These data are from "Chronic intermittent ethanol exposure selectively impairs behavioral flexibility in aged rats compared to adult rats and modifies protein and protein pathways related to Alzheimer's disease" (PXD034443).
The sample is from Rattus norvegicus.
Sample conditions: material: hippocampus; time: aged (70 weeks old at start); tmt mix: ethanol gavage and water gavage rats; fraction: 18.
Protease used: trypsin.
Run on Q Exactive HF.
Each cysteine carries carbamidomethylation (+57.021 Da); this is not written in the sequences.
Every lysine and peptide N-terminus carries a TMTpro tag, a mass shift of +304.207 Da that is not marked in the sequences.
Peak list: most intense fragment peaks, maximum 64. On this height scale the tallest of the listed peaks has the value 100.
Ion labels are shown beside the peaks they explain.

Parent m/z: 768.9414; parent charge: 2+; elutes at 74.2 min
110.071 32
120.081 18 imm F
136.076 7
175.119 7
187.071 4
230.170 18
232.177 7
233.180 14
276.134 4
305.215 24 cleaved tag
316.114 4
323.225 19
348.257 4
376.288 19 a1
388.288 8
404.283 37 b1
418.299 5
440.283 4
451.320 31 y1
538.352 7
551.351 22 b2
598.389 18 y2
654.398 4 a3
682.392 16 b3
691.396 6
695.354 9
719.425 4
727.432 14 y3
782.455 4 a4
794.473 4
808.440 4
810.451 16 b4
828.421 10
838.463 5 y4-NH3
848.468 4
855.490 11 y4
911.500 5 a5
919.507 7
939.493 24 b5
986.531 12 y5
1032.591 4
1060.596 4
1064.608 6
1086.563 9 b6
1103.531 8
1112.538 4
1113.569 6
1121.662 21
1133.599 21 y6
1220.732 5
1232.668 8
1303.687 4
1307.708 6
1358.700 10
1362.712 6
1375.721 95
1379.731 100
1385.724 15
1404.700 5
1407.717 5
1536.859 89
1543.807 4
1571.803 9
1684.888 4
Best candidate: VFMQEFK, 99%
Precursor mass error: +1.0 ppm
Intensity explained: 34%
Bond coverage: 6 of 6
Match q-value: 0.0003
Protein match: Actin-related protein 2/3 complex subunit 2 (Arpc2, P85970)
Protein positions: 180-186
Species: Rattus norvegicus